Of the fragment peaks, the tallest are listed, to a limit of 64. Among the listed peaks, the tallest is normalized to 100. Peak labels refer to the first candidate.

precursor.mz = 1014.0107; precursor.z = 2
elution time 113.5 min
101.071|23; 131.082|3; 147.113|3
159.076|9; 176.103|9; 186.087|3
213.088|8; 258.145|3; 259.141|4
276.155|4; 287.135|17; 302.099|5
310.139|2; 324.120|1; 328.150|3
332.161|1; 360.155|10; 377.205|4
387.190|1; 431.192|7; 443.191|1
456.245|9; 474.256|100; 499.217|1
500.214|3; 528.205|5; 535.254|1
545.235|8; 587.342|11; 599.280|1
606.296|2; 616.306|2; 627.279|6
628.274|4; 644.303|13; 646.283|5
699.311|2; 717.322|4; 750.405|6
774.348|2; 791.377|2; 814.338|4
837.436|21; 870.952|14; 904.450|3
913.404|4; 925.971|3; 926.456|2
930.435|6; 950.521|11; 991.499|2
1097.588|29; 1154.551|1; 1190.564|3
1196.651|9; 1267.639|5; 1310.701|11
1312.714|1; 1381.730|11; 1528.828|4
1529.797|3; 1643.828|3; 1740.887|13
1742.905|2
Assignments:
101.071 → imm. Q
131.082 → a2
147.113 → y1
159.076 → b2
186.087 → internal-GQ
213.088 → internal-PD
258.145 → y2-H2O
259.141 → a3
276.155 → y2
287.135 → b3
310.139 → internal-PTE-H2O
328.150 → internal-PTE
360.155 → internal-PDF
377.205 → y3
431.192 → internal-PDFA
456.245 → y4-H2O
474.256 → y4
499.217 → b5
545.235 → internal-PDFAN
587.342 → y5
628.274 → b6-H2O
644.303 → internal-PDFANV
646.283 → b6
699.311 → b7-H2O
717.322 → b7
750.405 → y6
814.338 → b8-NH3
837.436 → y7
870.952 → y15 2+
913.404 → b9-NH3
925.971 → y16-H2O 2+
926.456 → y16-NH3 2+
930.435 → b9
950.521 → y8
1097.588 → y9
1196.651 → y10
1310.701 → y11
1381.730 → y12
1643.828 → y14
1740.887 → y15
Candidates: {"TGQPDFANVFISYIPTEK": "almost certain, 99%"}
Modifications: none
Formula: C94H139N21O29
Calculated mass: 2026.0048 Da
Bonds covered: 16 of 17
Protein: NADPH-dependent 7-cyano-7-deazaguanine reductase (queF, A0A3S6QVR3)
Precursor neutral mass: 2026.007 Da

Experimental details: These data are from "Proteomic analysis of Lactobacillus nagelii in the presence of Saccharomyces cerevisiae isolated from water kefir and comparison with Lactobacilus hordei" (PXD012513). Recorded for this sample: organism: Liquorilactobacillus hordei; strain: TMW 1.1822; material: whole culture cells; treatment: none (single culture); time: 10 hour; medium: water kefir medium. Enzymatic digestion was performed using trypsin. Run on Q Exactive HF, fragmented with HCD.